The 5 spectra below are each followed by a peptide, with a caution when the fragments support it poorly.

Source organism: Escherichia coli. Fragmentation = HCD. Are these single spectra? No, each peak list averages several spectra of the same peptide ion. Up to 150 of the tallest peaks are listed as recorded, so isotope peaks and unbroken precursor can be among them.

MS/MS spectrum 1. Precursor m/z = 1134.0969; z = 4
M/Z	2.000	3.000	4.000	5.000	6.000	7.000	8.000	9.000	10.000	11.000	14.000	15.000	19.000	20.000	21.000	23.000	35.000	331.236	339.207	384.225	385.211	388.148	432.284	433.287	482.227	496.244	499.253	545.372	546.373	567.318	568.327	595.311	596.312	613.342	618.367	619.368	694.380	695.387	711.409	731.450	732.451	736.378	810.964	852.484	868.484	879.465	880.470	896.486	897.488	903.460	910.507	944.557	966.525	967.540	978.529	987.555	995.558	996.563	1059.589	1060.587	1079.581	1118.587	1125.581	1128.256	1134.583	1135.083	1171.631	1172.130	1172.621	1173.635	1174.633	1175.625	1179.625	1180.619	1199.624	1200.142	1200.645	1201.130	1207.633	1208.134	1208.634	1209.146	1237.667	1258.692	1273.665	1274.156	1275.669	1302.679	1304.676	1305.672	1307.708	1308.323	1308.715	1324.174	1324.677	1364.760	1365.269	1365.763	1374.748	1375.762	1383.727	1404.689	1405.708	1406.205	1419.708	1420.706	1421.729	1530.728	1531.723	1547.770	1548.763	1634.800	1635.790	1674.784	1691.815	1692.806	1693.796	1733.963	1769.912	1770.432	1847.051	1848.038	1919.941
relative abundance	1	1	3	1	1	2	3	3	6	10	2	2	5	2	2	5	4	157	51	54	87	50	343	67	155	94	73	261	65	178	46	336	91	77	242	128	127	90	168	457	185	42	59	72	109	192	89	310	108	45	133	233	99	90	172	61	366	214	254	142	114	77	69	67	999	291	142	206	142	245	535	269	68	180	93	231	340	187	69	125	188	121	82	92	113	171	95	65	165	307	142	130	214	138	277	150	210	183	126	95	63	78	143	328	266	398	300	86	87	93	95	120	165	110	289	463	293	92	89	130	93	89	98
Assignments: y3 +LAK (331.236), y4 +T (432.284), y5 +L (545.372), y6 +W (731.450), y8 +NV (944.557), y9 +D (1059.589), y10 +N[Deamidated] (1174.633), y11 +M (1305.672), y12 +D (1420.706), y14 +SQ (1635.790), y15 +G (1692.806), y16^2+ +I (903.460), y17 +N (1919.941), y32^2+ (1769.912), y38^3+ (1383.727), b4 (385.211), b5 +N (499.253), b7 +LV (711.409), b9 +NA (896.486), b10 +V (995.558), b19^2+ (987.555), b25^2+ (1307.708), b26^2+ +N (1364.760), y13-18 (1530.728), y15-18 (1674.784), y22-18^2+ (1207.633), b5-17 (482.227), b6-17 (595.311), b7-17 (694.380), b9-17 (879.465), b10-17 (978.529), b23-18^2+ (1199.624), b23-17^2+ (1200.142), a9 (868.484), internal PQL (339.207), internal VNAV (384.225), internal GSQD (388.148), y4 isotope (433.287), y5 isotope (546.373), b6-17 isotope (596.312), b7-17 isotope (695.387), y6 isotope (732.451), b9-17 isotope (880.470), b9 isotope (897.488), b10 isotope (996.563), y9 isotope (1060.587), y10 isotope (1175.625), b23-17^2+ isotope (1200.645), b23-17^2+ 2nd isotope (1201.130), y22-18^2+ isotope (1208.134), y22-18^2+ 2nd isotope (1208.634), y22-18^2+ 3rd isotope (1209.146), b26^2+ isotope (1365.269), b26^2+ 2nd isotope (1365.763), y12 isotope (1421.729), y13-18 isotope (1531.723), y15 isotope (1693.796), y32^2+ isotope (1770.432)
Proposed peptide: VGVENLVNAVPQLKDIANVKGEQVVNIGSQDMN[Deamidated]DNVWLTLAK
Conf.: 35%
Competing matches: VGVENLVNAVPQLKDIAN[Deamidated]VKGEQVVNIGSQDMNDNVWLTLAK (prob. 25%); VGVENLVNAVPQLKDIANVKGEQVVN[Deamidated]IGSQDMNDNVWLTLAK (prob. 25%)
The site of the modification is ambiguous.

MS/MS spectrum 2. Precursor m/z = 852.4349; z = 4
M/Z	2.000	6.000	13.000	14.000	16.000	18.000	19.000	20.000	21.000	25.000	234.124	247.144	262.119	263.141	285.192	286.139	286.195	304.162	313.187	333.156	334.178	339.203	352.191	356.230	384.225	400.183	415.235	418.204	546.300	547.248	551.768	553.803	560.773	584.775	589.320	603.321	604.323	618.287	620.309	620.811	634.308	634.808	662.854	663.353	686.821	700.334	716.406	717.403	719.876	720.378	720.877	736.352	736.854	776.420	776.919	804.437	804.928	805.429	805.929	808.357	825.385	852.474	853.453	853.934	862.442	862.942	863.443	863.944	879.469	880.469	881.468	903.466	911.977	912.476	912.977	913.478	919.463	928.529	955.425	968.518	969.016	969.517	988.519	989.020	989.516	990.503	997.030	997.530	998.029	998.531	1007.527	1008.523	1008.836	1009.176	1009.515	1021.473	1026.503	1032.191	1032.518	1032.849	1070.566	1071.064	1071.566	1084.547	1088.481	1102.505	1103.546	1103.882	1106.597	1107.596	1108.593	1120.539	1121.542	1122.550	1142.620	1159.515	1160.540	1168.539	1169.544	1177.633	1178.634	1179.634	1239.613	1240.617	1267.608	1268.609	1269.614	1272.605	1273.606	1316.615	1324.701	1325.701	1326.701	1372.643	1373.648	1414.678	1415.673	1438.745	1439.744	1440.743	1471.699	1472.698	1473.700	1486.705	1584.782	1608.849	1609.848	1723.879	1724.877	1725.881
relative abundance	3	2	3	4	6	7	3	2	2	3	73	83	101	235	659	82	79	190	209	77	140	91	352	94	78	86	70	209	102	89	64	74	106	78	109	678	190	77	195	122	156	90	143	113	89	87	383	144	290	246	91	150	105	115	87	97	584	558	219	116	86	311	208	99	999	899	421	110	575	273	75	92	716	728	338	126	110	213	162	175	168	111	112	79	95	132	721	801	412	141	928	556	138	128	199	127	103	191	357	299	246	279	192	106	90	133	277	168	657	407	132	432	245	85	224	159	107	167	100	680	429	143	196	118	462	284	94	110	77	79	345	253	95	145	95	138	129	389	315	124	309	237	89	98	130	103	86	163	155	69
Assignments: y2 +ER (304.162), y3 +N (418.204), y4 +K (546.300), y5 +G (603.321), y6 +L (716.406), y7 +Y (879.469), y8 +Q (1007.527), y9 +V (1106.597), y9^2+ (553.803), y10 +A (1177.633), y10^2+ (589.320), y11 +F (1324.701), y11^2+ (662.854), y12 +N (1438.745), y12^2+ (719.876), y13^2+ +L (776.420), y14 +G (1608.849), y14^2+ (804.928), y15 +D (1723.879), y15^2+ (862.442), y16^2+ +V (911.977), y17^2+ +L (968.518), y18^2+ +G (997.030), y19^2+ +F (1070.566), y27^3+ (1032.191), b4 (313.187), b5 +A (384.225), b8 +TYR (804.437), b9 +N[Deamidated] (919.463), b11 +SN (1120.539), b11^2+ (560.773), b12 +F (1267.608), b12^2+ (634.308), b13 +F (1414.678), b14 +G (1471.699), b14^2+ (736.352), b15 +L (1584.782), y8-17 (990.503), y16-17^2+ (903.466), b11-18^2+ (551.768), a4 (285.192), a5 (356.230), a12 (1239.613), internal NF-28 (234.124), internal NF (262.119), internal DGL (286.139), internal NFA (333.156), internal YLG (334.178), internal DGLN (400.183), a4 isotope (286.195), y5 isotope (604.323), b12^2+ isotope (634.808), y11^2+ isotope (663.353), y6 isotope (717.403), y12^2+ isotope (720.378), y12^2+ 2nd isotope (720.877), b14^2+ isotope (736.854), y13^2+ isotope (776.919), y14^2+ isotope (805.429), y14^2+ 2nd isotope (805.929), y15^2+ isotope (862.942), y15^2+ 2nd isotope (863.443), y15^2+ 3rd isotope (863.944), y7 isotope (880.469), y7 2nd isotope (881.468), y16^2+ isotope (912.476), y16^2+ 2nd isotope (912.977), y16^2+ 3rd isotope (913.478), y17^2+ isotope (969.016), y17^2+ 2nd isotope (969.517), y18^2+ isotope (997.530), y18^2+ 2nd isotope (998.029), y18^2+ 3rd isotope (998.531), y8 isotope (1008.523), y8 2nd isotope (1009.515), y27^3+ isotope (1032.518), y27^3+ 2nd isotope (1032.849), y19^2+ isotope (1071.064), y19^2+ 2nd isotope (1071.566), y9 isotope (1107.596), y9 2nd isotope (1108.593), b11 isotope (1121.542), b11 2nd isotope (1122.550), y10 isotope (1178.634), y10 2nd isotope (1179.634), a12 isotope (1240.617), b12 isotope (1268.609), b12 2nd isotope (1269.614), y11 isotope (1325.701), y11 2nd isotope (1326.701), b13 isotope (1415.673), y12 isotope (1439.744), y12 2nd isotope (1440.743), b14 isotope (1472.698), b14 2nd isotope (1473.700), y14 isotope (1609.848), y15 isotope (1724.877), y15 2nd isotope (1725.881)
Proposed peptide: VGGVATYRN[Deamidated]SNFFGLVDGLNFAVQYLGKNER
Conf.: 80%
Competing matches: VGGVATYRNSN[Deamidated]FFGLVDGLNFAVQYLGKNER (prob. 15%)
The site of the modification is ambiguous.

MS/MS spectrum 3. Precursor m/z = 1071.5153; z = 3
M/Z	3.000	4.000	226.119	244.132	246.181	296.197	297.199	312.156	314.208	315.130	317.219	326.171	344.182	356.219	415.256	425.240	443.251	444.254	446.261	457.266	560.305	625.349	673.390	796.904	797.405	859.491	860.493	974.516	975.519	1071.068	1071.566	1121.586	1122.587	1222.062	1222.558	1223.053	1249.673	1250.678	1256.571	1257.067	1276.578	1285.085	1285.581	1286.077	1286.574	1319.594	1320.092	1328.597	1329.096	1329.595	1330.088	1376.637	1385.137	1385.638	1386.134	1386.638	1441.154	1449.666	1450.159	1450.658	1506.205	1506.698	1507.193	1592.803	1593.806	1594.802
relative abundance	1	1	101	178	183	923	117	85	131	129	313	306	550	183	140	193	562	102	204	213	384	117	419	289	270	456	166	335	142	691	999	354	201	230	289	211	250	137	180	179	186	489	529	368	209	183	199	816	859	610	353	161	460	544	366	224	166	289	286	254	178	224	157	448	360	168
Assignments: y2 +VK (246.181), y3 +A (317.219), y4 +E (446.261), y5 +N (560.305), y6 +L (673.390), y8 +SV (859.491), y9 +D (974.516), y10 +F (1121.586), y11 +K (1249.673), y11^2+ (625.349), y14 +PMD (1592.803), y14^2+ (796.904), b3 +VTL (314.208), b4 +E (443.251), y24-18^2+ (1276.578), y26-18^2+ (1376.637), y27-18^2+ (1441.154), b3-18 (296.197), b4-18 (425.240), a4 (415.256), internal DK (244.132), internal NEA (315.130), internal PID (326.171), internal TLE (344.182), internal LEL (356.219), internal TLEL (457.266), b3-18 isotope (297.199), b4 isotope (444.254), y14^2+ isotope (797.405), y8 isotope (860.493), y9 isotope (975.519), y10 isotope (1122.587), y11 isotope (1250.678), y14 isotope (1593.806), y14 2nd isotope (1594.802)
Proposed peptide: VTLELSGCPIDANGFCPMDKFDSVLNEAVK
Conf.: 90%

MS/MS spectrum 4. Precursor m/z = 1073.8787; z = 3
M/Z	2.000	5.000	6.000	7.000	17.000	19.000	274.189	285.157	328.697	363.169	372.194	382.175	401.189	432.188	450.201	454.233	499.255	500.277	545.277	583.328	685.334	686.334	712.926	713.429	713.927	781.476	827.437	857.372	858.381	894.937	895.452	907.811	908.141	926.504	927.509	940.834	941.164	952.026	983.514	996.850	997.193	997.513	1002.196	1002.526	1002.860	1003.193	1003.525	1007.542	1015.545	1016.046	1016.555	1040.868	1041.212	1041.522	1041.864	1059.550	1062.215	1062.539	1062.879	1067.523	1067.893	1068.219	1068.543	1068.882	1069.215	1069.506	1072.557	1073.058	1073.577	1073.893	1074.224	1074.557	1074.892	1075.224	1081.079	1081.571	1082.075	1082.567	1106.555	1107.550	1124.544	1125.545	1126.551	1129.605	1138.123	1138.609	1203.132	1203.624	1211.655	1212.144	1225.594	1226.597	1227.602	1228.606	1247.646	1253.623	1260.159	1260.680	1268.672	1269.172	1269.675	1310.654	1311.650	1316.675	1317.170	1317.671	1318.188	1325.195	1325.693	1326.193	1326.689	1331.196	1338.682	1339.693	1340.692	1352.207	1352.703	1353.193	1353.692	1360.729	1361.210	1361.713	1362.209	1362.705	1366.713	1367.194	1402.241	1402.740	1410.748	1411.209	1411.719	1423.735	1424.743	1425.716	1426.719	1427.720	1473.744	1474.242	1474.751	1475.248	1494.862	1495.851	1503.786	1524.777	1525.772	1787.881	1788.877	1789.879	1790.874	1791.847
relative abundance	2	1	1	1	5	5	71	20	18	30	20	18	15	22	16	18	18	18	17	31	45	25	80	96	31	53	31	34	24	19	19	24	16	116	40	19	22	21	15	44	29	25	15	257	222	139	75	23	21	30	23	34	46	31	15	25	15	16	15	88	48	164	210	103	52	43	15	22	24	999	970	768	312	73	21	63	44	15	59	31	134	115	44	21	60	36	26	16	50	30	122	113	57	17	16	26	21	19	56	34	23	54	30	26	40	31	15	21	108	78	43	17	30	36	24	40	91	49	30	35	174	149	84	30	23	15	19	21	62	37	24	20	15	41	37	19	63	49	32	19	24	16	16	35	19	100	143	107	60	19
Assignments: y2 +VR (274.189), y4 +PE (500.277), y5^2+ +R (328.697), y12^2+ (712.926), y16^2+ (952.026), y17^2+ +Q (1016.046), y18^2+ +M (1081.571), y19^2+ +L (1138.123), y20^2+ +F (1211.655), y21^2+ +N (1268.672), y22^2+ +N (1325.693), y23^2+ +A (1361.210), y24^2+ +V (1410.748), y26^3+ +GA (983.514), y27^3+ +G (1002.526), y28^3+ +D (1040.868), b6 (499.255), b25^2+ (1360.729), b27^2+ +PE (1473.744), y17-17^2+ (1007.542), y19-17^2+ (1129.605), y20-17^2+ (1203.132), y21-17^2+ (1260.159), y22-18^2+ (1316.675), y23-17^2+ (1352.703), y24-17^2+ (1402.241), b5-18 (382.175), b11-17 (1041.522), b25-17^2+ (1352.207), precursor-18^3+ (1067.893), precursor-17^3+ (1068.219), precursor^3+ (1073.893), internal VAN (285.157), y12^2+ isotope (713.429), y12^2+ 2nd isotope (713.927), y27^3+ isotope (1002.860), y27^3+ 2nd isotope (1003.193), y27^3+ 3rd isotope (1003.525), y17^2+ isotope (1016.555), y28^3+ isotope (1041.212), precursor-17^3+ isotope (1068.543), precursor-17^3+ 2nd isotope (1068.882), precursor-17^3+ 3rd isotope (1069.215), precursor^3+ isotope (1074.224), precursor^3+ 2nd isotope (1074.557), precursor^3+ 3rd isotope (1074.892), y18^2+ isotope (1082.075), y18^2+ 2nd isotope (1082.567), y19^2+ isotope (1138.609), y20-17^2+ isotope (1203.624), y20^2+ isotope (1212.144), y21-17^2+ isotope (1260.680), y21^2+ isotope (1269.172), y21^2+ 2nd isotope (1269.675), y22-18^2+ isotope (1317.170), y22-18^2+ 2nd isotope (1317.671), y22-18^2+ 3rd isotope (1318.188), y22^2+ isotope (1326.193), y22^2+ 2nd isotope (1326.689), y23-17^2+ isotope (1353.193), y23-17^2+ 2nd isotope (1353.692), y23^2+ isotope (1361.713), y23^2+ 2nd isotope (1362.209), y23^2+ 3rd isotope (1362.705), y24-17^2+ isotope (1402.740), b27^2+ isotope (1474.242), b27^2+ 2nd isotope (1474.751), b27^2+ 3rd isotope (1475.248)
Proposed peptide: VDGGAVANNFLMQFQ[Deamidated]SDILGTRVERPEVR
Conf.: 35%
Competing matches: VDGGAVANNFLMQFQSDILGTR[Deamidated]VERPEVR (prob. 20%); VDGGAVANN[Deamidated]FLMQFQSDILGTRVERPEVR (prob. 15%); VDGGAVAN[Deamidated]NFLMQFQSDILGTRVERPEVR (prob. 10%)
The site of the modification is ambiguous.

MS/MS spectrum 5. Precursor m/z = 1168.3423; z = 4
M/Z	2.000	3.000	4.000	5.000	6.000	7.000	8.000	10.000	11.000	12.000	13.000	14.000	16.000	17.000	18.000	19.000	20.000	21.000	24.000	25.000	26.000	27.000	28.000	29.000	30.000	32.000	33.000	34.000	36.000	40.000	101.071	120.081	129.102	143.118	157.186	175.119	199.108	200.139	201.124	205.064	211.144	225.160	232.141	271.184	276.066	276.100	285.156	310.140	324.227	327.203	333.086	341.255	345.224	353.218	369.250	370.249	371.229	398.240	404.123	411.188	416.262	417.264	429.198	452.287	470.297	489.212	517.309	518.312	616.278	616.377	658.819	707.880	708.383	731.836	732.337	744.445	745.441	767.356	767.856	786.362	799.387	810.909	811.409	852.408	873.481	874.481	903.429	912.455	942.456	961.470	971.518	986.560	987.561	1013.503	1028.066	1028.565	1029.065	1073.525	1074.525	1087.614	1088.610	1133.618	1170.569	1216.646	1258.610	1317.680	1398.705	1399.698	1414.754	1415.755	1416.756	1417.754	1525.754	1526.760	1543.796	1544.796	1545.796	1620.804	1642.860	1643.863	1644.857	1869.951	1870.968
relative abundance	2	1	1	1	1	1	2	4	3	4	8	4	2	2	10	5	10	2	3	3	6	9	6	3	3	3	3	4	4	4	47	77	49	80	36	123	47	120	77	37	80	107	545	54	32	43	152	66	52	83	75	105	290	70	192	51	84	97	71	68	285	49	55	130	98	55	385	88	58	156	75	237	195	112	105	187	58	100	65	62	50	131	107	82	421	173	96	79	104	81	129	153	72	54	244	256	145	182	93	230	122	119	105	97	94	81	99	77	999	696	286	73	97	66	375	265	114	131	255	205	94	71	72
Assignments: y1 +R (175.119), y2 +G (232.141), y3 +L (345.224), y4 +A (416.262), y5 +T (517.309), y6 +V (616.377), y8 +EQ (873.481), y9 +I (986.560), y10 +T (1087.614), y11 +E (1216.646), y13 +PT (1414.754), y13^2+ (707.880), y14 +E (1543.796), y15 +V (1642.860), b4 (369.250), b5 +T (470.297), b9 (903.429), b11 +GL (1073.525), b13 +GQ (1258.610), b5-18 (452.287), a2 (143.118), a4 (341.255), internal PT (199.108), internal VT (201.124), internal GM[Oxidation] (205.064), internal C[Carbamidomethyl]D (276.066), internal GM[Oxidation]A (276.100), internal GIN (285.156), internal NIV (327.203), internal GC[Carbamidomethyl]D (333.086), internal AVVT (371.229), internal GINI (398.240), internal AGC[Carbamidomethyl]D (404.123), internal PTET (429.198), imm(Q) (101.071), b4 isotope (370.249), y4 isotope (417.264), y5 isotope (518.312), y13^2+ isotope (708.383), y8 isotope (874.481), y9 isotope (987.561), b11 isotope (1074.525), y10 isotope (1088.610), y13 isotope (1415.755), y13 2nd isotope (1416.756), y13 3rd isotope (1417.754), y14 isotope (1544.796), y14 2nd isotope (1545.796), y15 isotope (1643.863), y15 2nd isotope (1644.857)
Proposed peptide: VAVVTGC[Carbamidomethyl]DTGLGQGM[Oxidation]ALGLAQAGC[Carbamidomethyl]DIVGINIVEPTETIEQVTALGR
Conf.: 90%